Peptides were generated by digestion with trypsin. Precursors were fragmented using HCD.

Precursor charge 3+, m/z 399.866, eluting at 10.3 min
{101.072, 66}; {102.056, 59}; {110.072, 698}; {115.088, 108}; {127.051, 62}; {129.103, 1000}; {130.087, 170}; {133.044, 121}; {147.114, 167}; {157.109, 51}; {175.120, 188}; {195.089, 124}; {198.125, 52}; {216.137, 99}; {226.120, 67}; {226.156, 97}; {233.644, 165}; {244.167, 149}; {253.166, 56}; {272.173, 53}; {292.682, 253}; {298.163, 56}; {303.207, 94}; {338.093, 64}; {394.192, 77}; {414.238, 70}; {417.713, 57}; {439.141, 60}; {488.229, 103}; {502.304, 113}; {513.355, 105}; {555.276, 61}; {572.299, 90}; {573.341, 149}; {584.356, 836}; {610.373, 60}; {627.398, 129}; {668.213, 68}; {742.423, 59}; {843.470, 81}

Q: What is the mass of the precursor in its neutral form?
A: 1196.576 Da, i.e. (m/z − 1.00728) × 3.

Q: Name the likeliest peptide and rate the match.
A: C[Carbamidomethyl]GHTN[Deamidated]NLRPK [98%]

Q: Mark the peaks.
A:
110.072: immonium H
129.103: y1-H2O
130.087: y1-NH3
133.044: a1
147.114: y1
226.156: y2-H2O
244.167: y2
394.192: prec-NH3^3+
513.355: y4
610.373: y5-NH3
627.398: y5
668.213: b6-NH3
742.423: y6
843.470: y7

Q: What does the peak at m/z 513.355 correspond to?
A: m/z 513.355 represents y4, namely the last 4 residues (LRPK), charge 1+.

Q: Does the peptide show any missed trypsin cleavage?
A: No, none.

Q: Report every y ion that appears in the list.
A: y1, y2, y4, y5, y6 and y7.

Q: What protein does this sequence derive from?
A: Ubiquitin-ribosomal protein eL40 fusion protein (UBA52, P62987), residues 115 to 124.